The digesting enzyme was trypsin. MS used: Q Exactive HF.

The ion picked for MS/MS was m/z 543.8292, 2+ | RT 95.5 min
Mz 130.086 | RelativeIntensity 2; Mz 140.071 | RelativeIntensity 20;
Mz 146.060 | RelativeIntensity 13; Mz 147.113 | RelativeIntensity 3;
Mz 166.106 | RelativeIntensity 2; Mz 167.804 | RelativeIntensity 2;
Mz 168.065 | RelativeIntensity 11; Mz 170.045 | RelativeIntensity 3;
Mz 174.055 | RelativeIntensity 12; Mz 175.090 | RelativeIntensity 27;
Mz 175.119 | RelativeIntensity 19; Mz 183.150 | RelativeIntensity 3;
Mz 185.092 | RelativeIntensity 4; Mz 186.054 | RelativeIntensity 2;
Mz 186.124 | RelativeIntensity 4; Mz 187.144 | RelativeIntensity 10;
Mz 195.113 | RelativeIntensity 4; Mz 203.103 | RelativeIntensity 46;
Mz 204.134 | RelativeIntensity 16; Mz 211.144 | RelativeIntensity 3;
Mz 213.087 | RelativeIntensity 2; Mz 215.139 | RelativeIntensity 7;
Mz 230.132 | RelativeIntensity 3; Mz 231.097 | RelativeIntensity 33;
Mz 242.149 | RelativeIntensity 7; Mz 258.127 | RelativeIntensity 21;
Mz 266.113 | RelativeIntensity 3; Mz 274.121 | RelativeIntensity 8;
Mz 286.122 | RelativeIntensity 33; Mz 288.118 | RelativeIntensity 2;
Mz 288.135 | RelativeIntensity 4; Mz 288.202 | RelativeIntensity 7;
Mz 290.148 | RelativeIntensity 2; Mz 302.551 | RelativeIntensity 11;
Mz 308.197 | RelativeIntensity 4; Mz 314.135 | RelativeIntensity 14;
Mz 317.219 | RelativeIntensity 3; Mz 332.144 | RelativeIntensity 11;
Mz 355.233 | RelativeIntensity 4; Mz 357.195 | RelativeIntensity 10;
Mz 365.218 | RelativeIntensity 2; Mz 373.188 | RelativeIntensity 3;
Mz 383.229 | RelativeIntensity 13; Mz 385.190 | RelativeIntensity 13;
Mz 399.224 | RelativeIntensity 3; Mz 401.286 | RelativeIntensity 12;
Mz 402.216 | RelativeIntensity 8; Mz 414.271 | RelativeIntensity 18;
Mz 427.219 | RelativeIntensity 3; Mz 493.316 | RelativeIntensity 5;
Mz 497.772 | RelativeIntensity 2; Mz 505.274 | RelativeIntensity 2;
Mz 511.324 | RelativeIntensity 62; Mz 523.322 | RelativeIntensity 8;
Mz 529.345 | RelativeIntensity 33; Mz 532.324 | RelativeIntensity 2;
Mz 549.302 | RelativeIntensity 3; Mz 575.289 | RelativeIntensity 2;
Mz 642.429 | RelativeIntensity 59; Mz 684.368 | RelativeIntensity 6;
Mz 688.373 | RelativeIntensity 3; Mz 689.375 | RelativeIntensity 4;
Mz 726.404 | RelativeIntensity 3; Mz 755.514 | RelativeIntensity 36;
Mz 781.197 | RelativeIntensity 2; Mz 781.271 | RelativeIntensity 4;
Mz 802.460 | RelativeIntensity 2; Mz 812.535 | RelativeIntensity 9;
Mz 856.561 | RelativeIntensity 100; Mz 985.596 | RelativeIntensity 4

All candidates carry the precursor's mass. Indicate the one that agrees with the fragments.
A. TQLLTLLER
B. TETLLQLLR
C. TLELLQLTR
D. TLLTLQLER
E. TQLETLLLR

Choice B, TETLLQLLR. Series b and y, matched ions: 2 for A, 10 for B, 3 for C, 3 for D and 4 for E.

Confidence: 99%
Annotation: y1 (175.119); y2 (288.202); y3 (401.286); y4 (529.345); y5 (642.429); y6 (755.514); y7 (856.561); y8 (985.596); b2 (231.097); b3 (332.144); b2-H2O (213.087); b3-H2O (314.135); b4-H2O (427.219); a2 (203.103); TL-CO internal (187.144); TL internal (215.139); LQ internal (242.149); LLQ internal (355.233)